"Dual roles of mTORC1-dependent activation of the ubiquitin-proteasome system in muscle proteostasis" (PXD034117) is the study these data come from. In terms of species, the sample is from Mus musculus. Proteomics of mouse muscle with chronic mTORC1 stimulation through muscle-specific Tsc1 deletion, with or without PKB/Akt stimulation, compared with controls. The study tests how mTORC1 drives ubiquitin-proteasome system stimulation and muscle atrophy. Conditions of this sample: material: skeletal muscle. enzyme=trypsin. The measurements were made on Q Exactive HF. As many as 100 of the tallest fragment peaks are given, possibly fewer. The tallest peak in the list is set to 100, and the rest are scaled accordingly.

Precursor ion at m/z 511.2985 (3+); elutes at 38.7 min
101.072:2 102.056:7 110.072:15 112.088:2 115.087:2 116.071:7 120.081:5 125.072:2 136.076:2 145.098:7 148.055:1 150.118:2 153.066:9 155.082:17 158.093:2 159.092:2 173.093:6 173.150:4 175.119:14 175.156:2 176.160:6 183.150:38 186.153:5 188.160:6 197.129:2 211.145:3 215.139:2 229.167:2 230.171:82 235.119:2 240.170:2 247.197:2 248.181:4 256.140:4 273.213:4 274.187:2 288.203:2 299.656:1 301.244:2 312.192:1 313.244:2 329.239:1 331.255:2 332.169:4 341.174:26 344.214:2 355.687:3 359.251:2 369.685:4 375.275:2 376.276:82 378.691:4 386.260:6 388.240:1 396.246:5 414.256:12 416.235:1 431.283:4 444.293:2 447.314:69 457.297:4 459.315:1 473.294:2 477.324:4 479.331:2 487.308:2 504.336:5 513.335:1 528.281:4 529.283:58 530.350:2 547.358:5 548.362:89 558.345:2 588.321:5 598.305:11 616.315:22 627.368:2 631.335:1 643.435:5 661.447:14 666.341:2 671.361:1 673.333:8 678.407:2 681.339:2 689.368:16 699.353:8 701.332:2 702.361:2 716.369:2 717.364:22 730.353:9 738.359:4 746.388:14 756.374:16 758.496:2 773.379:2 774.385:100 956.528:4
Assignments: 376.276 is y1; 447.314 is y2; 548.362 is y3; 661.447 is y4; 758.496 is y5; 414.256 is b2; 529.283 is b3; 616.315 is b4; 717.364 is b5; 774.385 is b6; 359.251 is y1-NH3; 530.350 is y3-H2O; 643.435 is y4-H2O; 396.246 is b2-H2O; 598.305 is b4-H2O; 699.353 is b5-H2O; 756.374 is b6-H2O; 386.260 is a2; 588.321 is a4; 689.368 is a5; 746.388 is a6; 145.098 is internal TA-CO; 155.082 is internal GP; 173.093 is internal TA; 183.150 is internal PI-CO; 197.129 is internal IT-H2O; 211.145 is internal PI; 215.139 is internal IT; 312.192 is internal PIT; 230.171 is tag ion
Peptide: [TMT6plex]-PSDSTGPITAK[TMT6plex]
Probability: 99%
Next best: nothing close
PTMs: a TMT 6/10/11-plex tag on the N-terminus and a TMT 6/10/11-plex tag on K11
Elemental formula: C61[13C]8H116N14[15N]2O22
Precursor error: +5.1 ppm
From protein: Titin (Ttn, A2ASS6)
Taxon: Mus musculus
Measured neutral mass: 1530.874 Da